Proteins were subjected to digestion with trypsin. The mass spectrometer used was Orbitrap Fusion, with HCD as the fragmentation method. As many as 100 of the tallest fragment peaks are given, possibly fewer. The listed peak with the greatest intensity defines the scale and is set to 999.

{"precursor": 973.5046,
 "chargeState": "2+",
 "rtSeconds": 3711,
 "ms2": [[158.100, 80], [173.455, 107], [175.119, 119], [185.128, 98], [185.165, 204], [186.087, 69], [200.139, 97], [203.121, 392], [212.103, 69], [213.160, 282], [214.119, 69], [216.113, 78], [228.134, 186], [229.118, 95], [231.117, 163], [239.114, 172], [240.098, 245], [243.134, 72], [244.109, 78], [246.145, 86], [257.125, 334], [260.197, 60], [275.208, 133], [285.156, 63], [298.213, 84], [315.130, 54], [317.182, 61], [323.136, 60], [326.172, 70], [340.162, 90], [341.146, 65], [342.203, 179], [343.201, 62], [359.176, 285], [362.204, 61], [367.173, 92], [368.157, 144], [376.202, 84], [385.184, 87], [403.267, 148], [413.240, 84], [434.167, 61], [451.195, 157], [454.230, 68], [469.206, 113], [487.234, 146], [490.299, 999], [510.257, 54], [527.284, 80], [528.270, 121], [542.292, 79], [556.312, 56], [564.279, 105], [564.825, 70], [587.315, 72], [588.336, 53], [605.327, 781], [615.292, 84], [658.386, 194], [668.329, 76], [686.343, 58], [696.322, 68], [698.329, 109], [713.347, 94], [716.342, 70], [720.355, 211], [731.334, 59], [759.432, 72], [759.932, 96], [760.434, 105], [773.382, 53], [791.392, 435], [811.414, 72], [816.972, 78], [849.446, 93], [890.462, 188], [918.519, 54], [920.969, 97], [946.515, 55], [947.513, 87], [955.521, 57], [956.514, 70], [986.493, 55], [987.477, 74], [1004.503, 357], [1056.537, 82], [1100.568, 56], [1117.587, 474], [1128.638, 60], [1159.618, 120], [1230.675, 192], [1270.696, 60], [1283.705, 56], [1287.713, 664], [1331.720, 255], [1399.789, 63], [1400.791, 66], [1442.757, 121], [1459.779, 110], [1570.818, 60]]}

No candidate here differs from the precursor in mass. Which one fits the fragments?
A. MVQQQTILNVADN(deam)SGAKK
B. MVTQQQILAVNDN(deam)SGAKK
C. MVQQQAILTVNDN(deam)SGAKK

MVQQQTILNVADN(deam)SGAKK, labeled A.

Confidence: 0.99
Fragment matches: AK internal 200.14 | a2 203.12 | NV internal 214.12 | VQ internal 228.13 | b2 231.12 | QQ internal 257.13 | y2 275.21 | NVA internal 285.16 | QTI internal 343.20 | b3 359.18 | QQQ internal 385.18 | y4 403.27 | b4 487.23 | y5 490.30 | y6-H2O 587.32 | y6 605.33 | b5 615.29 | b6-H2O 698.33 | b6 716.34 | y7 720.36 | y8-H2O 773.38 | y8 791.39 | b7-H2O 811.41 | y16-H2O^2 849.45 | y9 890.46 | y10-H2O 986.49 | y10-NH3 987.48 | y10 1004.50 | y11-NH3 1100.57 | y11 1117.59 | y12 1230.68 | y13 1331.72 | y14-NH3 1442.76 | y14 1459.78 | y15-NH3 1570.82